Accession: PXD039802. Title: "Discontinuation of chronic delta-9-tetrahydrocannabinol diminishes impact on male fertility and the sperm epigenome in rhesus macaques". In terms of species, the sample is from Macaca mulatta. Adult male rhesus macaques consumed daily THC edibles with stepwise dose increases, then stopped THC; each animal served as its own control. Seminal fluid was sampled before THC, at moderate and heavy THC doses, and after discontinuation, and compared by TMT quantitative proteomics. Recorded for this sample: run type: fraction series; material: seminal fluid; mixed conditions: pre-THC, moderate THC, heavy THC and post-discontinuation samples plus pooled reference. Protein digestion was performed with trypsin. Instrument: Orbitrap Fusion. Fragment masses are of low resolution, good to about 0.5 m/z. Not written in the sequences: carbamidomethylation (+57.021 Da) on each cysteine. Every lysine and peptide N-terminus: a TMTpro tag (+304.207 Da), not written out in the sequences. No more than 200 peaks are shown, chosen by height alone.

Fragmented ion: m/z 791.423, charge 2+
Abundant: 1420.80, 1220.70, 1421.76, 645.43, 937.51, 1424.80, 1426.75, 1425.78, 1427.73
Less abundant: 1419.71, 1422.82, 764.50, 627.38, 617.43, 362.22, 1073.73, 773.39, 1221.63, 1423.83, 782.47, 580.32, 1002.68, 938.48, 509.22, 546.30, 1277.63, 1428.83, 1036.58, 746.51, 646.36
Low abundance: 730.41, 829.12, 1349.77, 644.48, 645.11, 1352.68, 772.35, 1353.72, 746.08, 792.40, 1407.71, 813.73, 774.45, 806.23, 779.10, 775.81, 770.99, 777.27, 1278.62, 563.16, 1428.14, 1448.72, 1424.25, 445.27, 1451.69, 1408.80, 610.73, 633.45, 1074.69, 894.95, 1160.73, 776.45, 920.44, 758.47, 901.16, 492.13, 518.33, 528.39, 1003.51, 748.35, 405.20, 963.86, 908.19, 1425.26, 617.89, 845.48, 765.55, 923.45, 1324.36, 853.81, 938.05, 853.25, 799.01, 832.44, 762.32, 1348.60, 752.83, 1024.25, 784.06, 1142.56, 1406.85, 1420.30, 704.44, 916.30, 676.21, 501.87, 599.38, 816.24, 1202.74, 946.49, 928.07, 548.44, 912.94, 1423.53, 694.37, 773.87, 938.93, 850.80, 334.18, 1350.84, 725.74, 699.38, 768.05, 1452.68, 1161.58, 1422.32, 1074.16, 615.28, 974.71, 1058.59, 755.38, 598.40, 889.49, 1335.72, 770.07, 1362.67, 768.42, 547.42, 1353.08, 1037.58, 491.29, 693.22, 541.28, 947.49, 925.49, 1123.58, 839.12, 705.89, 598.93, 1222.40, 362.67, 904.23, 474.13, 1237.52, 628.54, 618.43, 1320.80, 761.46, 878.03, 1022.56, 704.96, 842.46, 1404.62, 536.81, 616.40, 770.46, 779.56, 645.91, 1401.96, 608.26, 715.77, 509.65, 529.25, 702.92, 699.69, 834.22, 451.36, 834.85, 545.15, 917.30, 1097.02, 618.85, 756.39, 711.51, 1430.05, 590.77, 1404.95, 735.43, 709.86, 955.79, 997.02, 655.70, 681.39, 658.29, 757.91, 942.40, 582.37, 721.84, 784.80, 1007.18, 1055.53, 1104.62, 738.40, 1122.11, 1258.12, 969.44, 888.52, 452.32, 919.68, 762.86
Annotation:
y4: 509.22
y5: 580.32
y8: 937.51
y9: 1036.58
y10: 1123.58
y11: 1220.70
b1: 362.22
b3: 546.30
b4: 645.43
b6: 889.49
b7: 1002.68
b8: 1073.73
b9: 1160.73
b10: 1320.80
b11: 1407.71
y3-NH3: 405.20
y4-H2O: 491.29
y7-H2O: 772.35
y7-NH3: 773.39
y8-NH3: 920.44
b3-H2O: 528.39
b4-H2O: 627.38
a3: 518.33
a4: 617.43
a5: 764.50
p-H2O++: 782.47
b3-H2O M+1: 529.25
b3 M+1: 547.42
b4-H2O M+1: 628.54
b7 M+1: 1003.51
y9 M+1: 1037.58
b9 M+1: 1161.58
y11 M+1: 1221.63
b11 M+1: 1408.80
Proposed peptide: GPSVFPLASCSR - very strong
Modified residues: only the fixed ones
Calculated monoisotopic mass: 1580.8306 Da
Matched intensity: 35%
Cleavages seen: 10 of 11
Residues the ladder does not order: F5-P6